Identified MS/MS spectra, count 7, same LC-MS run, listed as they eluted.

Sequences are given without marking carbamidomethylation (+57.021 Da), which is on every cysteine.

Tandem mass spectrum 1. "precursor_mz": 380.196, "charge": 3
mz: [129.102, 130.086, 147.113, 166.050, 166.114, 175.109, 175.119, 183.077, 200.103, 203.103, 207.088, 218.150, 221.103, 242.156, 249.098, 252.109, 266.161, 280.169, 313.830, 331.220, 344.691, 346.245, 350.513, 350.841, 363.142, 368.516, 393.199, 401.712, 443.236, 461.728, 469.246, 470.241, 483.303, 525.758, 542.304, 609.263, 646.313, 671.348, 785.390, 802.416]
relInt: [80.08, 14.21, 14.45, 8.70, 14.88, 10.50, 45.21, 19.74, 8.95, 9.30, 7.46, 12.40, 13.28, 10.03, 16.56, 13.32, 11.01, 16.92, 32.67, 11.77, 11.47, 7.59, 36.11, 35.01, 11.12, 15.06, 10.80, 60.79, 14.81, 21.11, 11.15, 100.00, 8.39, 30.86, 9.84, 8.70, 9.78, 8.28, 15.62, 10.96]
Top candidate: AQHNEVERR (very high)
Residues the ladder does not order: A1-Q2, V6-E7
Ions assigned: 166.114 -> y2++, 175.119 -> y1, 183.077 -> b2-NH3, 200.103 -> b2, 252.109 -> int HN, 280.169 -> y4++, 313.830 -> y7+++, 331.220 -> y2, 344.691 -> y5++, 393.199 -> y6-NH3++, 401.712 -> y6++, 443.236 -> y3-NH3, 461.728 -> y7-NH3++, 470.241 -> y7++, 525.758 -> y8-NH3++, 542.304 -> y4-NH3, 671.348 -> y5-NH3, 785.390 -> y6-NH3, 802.416 -> y6

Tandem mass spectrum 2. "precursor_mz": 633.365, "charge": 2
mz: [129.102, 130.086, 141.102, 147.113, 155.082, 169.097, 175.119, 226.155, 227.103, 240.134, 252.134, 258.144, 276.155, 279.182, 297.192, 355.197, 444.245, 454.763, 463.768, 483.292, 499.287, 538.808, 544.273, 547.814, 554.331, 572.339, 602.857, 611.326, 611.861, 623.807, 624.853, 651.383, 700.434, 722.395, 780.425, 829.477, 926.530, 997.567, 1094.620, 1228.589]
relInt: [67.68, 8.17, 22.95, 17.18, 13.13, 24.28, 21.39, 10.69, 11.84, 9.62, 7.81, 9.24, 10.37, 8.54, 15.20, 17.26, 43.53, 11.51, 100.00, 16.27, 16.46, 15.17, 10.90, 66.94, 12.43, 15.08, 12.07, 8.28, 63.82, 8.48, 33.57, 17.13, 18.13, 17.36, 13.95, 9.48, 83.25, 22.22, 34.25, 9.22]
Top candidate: (carb)-KPAPEKKPAEK (very high)
Protein's organism: Homo sapiens
Residues the ladder does not order: P8-A9
Ions assigned: 129.102 -> y1-H2O, 130.086 -> y1-NH3, 141.102 -> int PA-CO, 147.113 -> y1, 169.097 -> int PA, 226.155 -> int KP, 227.103 -> int PE, 252.134 -> b2-NH3, 258.144 -> y2-H2O, 276.155 -> y2, 297.192 -> int KPA, 355.197 -> int PEK, 444.245 -> y4, 454.763 -> y8-H2O++, 463.768 -> y8++, 483.292 -> int PEKK, 499.287 -> y9++, 538.808 -> y10-H2O++, 547.814 -> y10++, 554.331 -> y5-H2O, 572.339 -> y5, 624.853 -> parent-NH3++, 651.383 -> int PAPEKK, 700.434 -> y6, 829.477 -> y7, 926.530 -> y8, 997.567 -> y9, 1094.620 -> y10

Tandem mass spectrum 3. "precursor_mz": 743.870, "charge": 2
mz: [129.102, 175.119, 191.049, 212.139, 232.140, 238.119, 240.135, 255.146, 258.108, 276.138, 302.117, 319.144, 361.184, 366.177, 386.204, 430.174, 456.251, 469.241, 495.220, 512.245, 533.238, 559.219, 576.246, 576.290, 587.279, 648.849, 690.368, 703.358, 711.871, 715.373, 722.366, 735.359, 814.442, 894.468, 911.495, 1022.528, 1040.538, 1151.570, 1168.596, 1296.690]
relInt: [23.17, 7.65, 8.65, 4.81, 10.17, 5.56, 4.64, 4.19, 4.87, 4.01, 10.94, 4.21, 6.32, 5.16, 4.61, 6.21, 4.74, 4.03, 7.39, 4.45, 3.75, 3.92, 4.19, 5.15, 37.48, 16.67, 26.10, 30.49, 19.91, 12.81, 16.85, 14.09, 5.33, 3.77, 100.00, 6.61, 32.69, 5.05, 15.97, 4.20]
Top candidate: (carb)-M(ox)KQEPVKPEEGR (very high)
Protein's organism: Homo sapiens
Residues the ladder does not order: P8-E9
Ions assigned: 175.119 -> y1, 191.049 -> b1, 232.140 -> y2, 255.146 -> b2-CH4SO, 258.108 -> int QE, 302.117 -> b2-NH3, 319.144 -> b2, 361.184 -> y3, 386.204 -> int KQE, 430.174 -> b3-NH3, 456.251 -> y8++, 512.245 -> b4-CH4SO, 559.219 -> b4-NH3, 576.246 -> b4, 576.290 -> y10-NH3++, 587.279 -> y5, 648.849 -> y11++, 711.871 -> parent-CH4SO++, 715.373 -> y6, 735.359 -> parent-NH3++, 814.442 -> y7, 894.468 -> y8-NH3, 911.495 -> y8, 1022.528 -> y9-H2O, 1040.538 -> y9, 1151.570 -> y10-NH3, 1168.596 -> y10, 1296.690 -> y11

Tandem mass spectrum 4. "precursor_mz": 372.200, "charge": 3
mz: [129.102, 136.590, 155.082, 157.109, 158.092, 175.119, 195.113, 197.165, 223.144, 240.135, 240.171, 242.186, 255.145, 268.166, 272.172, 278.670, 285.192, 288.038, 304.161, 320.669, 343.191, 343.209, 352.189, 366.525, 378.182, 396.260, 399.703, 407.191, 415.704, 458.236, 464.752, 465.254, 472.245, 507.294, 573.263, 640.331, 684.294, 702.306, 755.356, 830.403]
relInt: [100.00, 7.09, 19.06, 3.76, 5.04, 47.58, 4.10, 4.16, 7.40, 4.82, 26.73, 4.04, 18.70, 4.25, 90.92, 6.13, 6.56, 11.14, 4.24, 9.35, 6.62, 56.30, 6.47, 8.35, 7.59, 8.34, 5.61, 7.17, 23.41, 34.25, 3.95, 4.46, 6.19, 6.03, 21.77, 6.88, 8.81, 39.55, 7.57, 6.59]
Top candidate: (carb)-KIKEDDAPR (very high)
Protein's organism: Homo sapiens
Residues the ladder does not order: none
Ions assigned: 136.590 -> y2++, 157.109 -> y1-H2O, 158.092 -> y1-NH3, 175.119 -> y1, 242.186 -> int IK, 255.145 -> y2-NH3, 268.166 -> b2-NH3, 272.172 -> y2, 285.192 -> b2, 320.669 -> b5-NH3++, 343.209 -> y3, 366.525 -> parent-NH3+++, 378.182 -> b6-NH3++, 396.260 -> b3-NH3, 407.191 -> y7-NH3++, 415.704 -> y7++, 458.236 -> y4, 472.245 -> y8++, 573.263 -> y5, 640.331 -> b5-NH3, 684.294 -> y6-H2O, 702.306 -> y6, 755.356 -> b6-NH3, 830.403 -> y7

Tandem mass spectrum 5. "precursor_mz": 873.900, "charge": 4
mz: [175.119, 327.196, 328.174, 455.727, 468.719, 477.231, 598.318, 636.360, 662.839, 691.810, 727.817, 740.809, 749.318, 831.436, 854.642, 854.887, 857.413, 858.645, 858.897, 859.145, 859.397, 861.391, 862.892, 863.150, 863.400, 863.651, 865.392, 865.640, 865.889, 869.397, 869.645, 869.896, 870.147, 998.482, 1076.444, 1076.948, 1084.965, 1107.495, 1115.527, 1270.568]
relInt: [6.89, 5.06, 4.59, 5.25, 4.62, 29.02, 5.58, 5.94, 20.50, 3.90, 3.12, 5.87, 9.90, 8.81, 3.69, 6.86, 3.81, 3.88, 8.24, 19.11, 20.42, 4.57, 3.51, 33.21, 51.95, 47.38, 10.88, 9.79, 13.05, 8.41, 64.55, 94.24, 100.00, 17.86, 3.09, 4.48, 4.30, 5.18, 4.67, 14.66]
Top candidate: (carb)-QRQPREDGNEEDKENQGDETQGQQPPQRR (high)
Protein's organism: Homo sapiens
Residues the ladder does not order: Q1-R2, Q3-D7, G8-E11, K13-D18, T20-Q24, P25-R28
Ions assigned: 175.119 -> y1, 327.196 -> y5++, 328.174 -> b2, 468.719 -> b7-NH3++, 477.231 -> b7++, 598.318 -> y10++, 636.360 -> y5-NH3, 662.839 -> y11++, 691.810 -> b11++, 740.809 -> b12-NH3++, 749.318 -> b12++, 869.397 -> parent-H2O++++, 869.645 -> parent-NH3++++, 869.896 -> parent-NH3++++ isotope, 870.147 -> parent-NH3++++ 2nd isotope, 998.482 -> y17++, 1076.444 -> b18-NH3++, 1076.948 -> b18-NH3++ isotope, 1084.965 -> b18++, 1107.495 -> b9-NH3, 1270.568 -> y22++

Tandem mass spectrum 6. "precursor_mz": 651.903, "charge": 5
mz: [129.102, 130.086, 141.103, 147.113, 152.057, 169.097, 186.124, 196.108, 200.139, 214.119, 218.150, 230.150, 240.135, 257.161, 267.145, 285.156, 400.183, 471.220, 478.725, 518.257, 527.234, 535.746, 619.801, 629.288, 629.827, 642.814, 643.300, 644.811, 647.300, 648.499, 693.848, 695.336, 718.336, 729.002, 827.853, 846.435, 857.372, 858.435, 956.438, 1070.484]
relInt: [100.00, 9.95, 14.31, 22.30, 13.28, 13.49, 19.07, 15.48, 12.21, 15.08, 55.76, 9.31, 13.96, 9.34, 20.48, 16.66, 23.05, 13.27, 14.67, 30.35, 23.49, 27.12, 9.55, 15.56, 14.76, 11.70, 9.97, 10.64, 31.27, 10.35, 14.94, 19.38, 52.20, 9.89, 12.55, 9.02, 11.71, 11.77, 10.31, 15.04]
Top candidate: (ac)-GKADAGKEGNNPAENGDAKTDQAQKAEGAGDAK (high)
Protein's organism: Homo sapiens
Residues the ladder does not order: G1-K19, D21-Q24, G28-D31
Ions assigned: 129.102 -> y1-H2O, 130.086 -> y1-NH3, 147.113 -> y1, 200.139 -> a2, 218.150 -> y2, 257.161 -> int AGK, 518.257 -> y6, 629.288 -> y7-H2O, 644.811 -> y13++, 647.300 -> y7, 648.499 -> parent-NH3^5, 695.336 -> y14++, 718.336 -> y8, 846.435 -> y9

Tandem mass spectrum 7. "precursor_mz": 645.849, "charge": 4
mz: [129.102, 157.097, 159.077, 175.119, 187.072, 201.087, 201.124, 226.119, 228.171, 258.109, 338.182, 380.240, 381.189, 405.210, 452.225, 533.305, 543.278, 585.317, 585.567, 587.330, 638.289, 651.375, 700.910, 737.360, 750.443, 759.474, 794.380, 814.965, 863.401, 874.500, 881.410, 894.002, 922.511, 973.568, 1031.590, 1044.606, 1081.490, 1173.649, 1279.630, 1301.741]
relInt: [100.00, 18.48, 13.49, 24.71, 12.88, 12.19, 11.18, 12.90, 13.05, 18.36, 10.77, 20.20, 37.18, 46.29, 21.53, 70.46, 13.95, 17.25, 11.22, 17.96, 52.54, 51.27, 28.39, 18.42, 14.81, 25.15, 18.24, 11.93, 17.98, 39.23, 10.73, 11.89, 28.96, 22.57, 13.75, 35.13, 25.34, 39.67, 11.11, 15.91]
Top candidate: (carb)-TVHAGEVGSAEVVKEAVDILKTER (very high)
Protein's organism: Homo sapiens
Residues the ladder does not order: T1-H3, G5-E6, T22-E23
Ions assigned: 129.102 -> int VG-CO, 157.097 -> int VG, 159.077 -> int SA, 175.119 -> y1, 187.072 -> int GE, 201.087 -> int AE, 226.119 -> b2-H2O, 228.171 -> int VK, 258.109 -> int AGE, 380.240 -> y6++, 381.189 -> b3, 405.210 -> y3, 452.225 -> b4, 533.305 -> y4, 587.330 -> y10++, 638.289 -> b6, 651.375 -> y11++, 700.910 -> y12++, 737.360 -> b7, 750.443 -> y13++, 759.474 -> y6, 794.380 -> b8, 814.965 -> y14++, 863.401 -> b9-H2O, 874.500 -> y7, 881.410 -> b9, 894.002 -> y16++, 922.511 -> y17++, 973.568 -> y8, 1044.606 -> y9, 1081.490 -> b11, 1173.649 -> y10, 1279.630 -> b13, 1301.741 -> y11

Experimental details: The biological source of the sample is Homo sapiens. Sample details: clinical group: histologically normal; time: adult; material: natural killer cells; extract: basic reversed-phase peptide fractionation; method: basic reversed-phase fractionation, LTQ Orbitrap Elite; fraction: 07. Enzyme: trypsin. Note that fragmentation was by HCD.